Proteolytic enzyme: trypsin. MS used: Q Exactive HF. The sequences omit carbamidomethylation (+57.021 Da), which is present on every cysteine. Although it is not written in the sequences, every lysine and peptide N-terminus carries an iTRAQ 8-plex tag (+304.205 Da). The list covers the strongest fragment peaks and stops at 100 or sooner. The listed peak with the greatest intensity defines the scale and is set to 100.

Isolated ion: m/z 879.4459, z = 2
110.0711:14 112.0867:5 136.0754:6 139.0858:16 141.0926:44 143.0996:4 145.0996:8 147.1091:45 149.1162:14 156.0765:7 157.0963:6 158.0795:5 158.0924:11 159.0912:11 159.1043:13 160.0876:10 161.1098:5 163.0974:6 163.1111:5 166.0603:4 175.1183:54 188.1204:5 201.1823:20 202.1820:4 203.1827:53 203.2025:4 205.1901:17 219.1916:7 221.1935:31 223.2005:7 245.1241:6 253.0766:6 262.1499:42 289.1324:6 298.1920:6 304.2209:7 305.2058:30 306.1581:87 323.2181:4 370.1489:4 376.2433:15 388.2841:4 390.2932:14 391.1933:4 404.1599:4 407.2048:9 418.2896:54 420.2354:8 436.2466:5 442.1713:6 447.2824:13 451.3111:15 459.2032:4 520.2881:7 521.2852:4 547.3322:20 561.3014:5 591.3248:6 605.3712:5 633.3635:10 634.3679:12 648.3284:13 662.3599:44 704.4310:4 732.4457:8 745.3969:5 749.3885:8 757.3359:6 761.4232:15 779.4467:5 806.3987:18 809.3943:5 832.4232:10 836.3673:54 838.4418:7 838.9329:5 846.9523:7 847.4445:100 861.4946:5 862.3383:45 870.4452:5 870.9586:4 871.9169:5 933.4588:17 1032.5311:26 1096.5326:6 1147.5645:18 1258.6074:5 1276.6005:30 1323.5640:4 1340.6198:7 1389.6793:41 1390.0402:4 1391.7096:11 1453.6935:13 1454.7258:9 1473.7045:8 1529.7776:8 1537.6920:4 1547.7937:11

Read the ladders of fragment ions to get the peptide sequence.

A neutral mass of 1756.877 Da follows from the precursor at m/z 879.4459 with charge 2+.

The y ions, taken from the C-terminus, build up from water plus a proton (19.018):
y1 175.1183: +156.1005 = R
y2 262.1499: +87.0316 = S
y3 391.1933: +129.0434 = E
y5 561.3014: +170.1081 = a gap that fits A + V, or G + L/I (order open)
y6 648.3284: +87.0270 = S
y7 749.3885: +101.0601 = T
y(n) 1096.5326: +347.1441 = a stretch of undetermined residues
y(n) 1340.6198: +244.0872 = a gap that fits D + E, or M(+15.99) + P (order open)
From the end of the y ladder to the whole peptide (MH+): 417.26 = L/I with the terminal +304.21

The b-ion series, read from the N-terminus, with a start of 1.007 (one proton):
b1 418.2896: +417.2823 = L/I with the terminal +304.21
b2 547.3322: +129.0426 = E
b3 662.3599: +115.0277 = D
b4 761.4232: +99.0633 = V

From b 761.4232, y 749.3885 and the neutral mass: 248.08 = a gap that fits M(+15.99) + T (order open)

The steps fix LEDV[gap 248.08]TS[gap 170.1081]ESR, where a mass stands for residues that they leave open. Any L could be I.

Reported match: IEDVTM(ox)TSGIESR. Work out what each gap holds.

TM(ox) weighs 248.083, for the gap of 248.08.
GI weighs 170.106, for the gap of 170.1081.
The peptide's calculated mass is 1756.882 Da.

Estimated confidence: 0.99
What each peak is:
precursor-CH4SO 2+: 847.4445
b1: 418.2896
y1: 175.1183
b3: 662.3599
y2: 262.1499
y12-CH4SO: 1276.6005
y10-CH4SO: 1032.5311
b2: 547.3322
y9-CH4SO: 933.4588
b4: 761.4232
y6: 648.3284
a3: 634.3679
y1-NH3: 158.0924
y7: 749.3885
y12: 1340.6198
y2-NH3: 245.1241
y10: 1096.5326
precursor-H2O 2+: 870.4452
y5: 561.3014
imm(R-NH3): 112.0867
y3: 391.1933
y12-NH3: 1323.5640